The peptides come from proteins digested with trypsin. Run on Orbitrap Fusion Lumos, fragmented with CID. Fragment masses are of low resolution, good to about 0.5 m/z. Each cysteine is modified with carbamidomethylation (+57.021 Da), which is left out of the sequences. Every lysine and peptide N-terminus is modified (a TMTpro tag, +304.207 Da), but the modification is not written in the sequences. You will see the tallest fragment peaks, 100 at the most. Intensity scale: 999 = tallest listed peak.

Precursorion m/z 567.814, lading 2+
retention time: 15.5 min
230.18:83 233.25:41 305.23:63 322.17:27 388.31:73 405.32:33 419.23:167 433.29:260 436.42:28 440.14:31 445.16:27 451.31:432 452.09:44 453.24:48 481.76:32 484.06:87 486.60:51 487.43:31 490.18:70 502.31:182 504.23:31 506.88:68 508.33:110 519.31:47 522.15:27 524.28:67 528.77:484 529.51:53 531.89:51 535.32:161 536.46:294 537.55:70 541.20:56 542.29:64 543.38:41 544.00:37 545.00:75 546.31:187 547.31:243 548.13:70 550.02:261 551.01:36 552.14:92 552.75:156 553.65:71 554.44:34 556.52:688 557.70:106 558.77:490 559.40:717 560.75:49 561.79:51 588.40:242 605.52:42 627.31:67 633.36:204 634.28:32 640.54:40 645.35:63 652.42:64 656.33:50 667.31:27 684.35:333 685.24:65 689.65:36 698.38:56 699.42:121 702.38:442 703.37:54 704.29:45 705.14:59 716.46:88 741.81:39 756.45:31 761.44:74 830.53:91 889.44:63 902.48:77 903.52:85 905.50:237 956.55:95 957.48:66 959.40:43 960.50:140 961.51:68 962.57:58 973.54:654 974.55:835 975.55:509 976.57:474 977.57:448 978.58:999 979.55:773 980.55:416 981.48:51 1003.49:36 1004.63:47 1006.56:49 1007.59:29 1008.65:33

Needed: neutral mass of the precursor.
1133.613 Da; that is (m/z − 1.00728) times 2.

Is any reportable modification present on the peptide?
Modifications to report: none.

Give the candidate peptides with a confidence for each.
QAEQQAR (confidence 90%)

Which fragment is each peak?
558.77 [prec-H2O++]; 702.38 [y6]; 433.29 [b1]; 633.36 [b3]; 502.31 [y4]; 960.50 [b6]; 761.44 [b4]; 961.51 [b6 iso1]; 889.44 [b5]; 703.37 [y6 iso1]; 405.32 [a1]; 634.28 [b3 iso1]; 504.23 [b2]

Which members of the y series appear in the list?
y4 and y6.

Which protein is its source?
Transcription factor (Tfdp1, G3V8H9), residues 242 to 248.

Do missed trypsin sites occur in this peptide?
None.

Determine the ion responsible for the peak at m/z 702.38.
m/z 702.38 is y6: the last 6 residues (AEQQAR), charge 1+.